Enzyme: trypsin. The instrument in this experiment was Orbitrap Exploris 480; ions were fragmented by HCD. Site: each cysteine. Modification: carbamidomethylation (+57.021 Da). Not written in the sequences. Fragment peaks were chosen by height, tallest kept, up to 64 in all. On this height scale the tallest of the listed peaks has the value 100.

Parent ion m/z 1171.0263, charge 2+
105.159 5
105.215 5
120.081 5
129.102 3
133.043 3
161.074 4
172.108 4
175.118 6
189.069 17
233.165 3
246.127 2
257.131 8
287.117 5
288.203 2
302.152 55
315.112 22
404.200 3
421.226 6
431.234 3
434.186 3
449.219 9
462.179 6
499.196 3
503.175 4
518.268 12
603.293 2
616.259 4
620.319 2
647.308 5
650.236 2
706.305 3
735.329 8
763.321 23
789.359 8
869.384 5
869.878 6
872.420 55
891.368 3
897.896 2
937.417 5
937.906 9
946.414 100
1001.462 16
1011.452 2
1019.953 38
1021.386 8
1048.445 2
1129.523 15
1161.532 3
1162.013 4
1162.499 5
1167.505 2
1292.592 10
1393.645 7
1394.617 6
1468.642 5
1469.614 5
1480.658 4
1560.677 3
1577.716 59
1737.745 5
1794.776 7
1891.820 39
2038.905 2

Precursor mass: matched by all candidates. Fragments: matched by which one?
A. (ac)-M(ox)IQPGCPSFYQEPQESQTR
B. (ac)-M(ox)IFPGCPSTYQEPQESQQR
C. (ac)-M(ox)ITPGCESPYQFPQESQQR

B

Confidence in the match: 90%
Annotation: 946.414 y16++; 1577.716 y13; 872.420 y7; 1891.820 y16; 1019.953 y17++; 315.112 internal PGC; 1001.462 y8; 1129.523 y9; 518.268 y4; 1292.592 y10; 937.906 y16-NH3++; 789.359 y13++; 1393.645 y11; 1794.776 y15; 869.878 y14++ iso1; 175.118 y1; 462.179 internal FPGC; 937.417 y16-H2O++; 647.308 y5; 869.384 y14++; 1469.614 b12; 120.081 imm F; 1162.499 prec-NH3++; 1737.745 y14; 1162.013 prec-H2O++; 1480.658 y12; 706.305 internal PSTYQE; 431.234 y3; 133.043 imm C(cam); 1560.677 y13-NH3; 499.196 internal PGCPS; 1011.452 y17-NH3++; 2038.905 y17; 897.896 y15++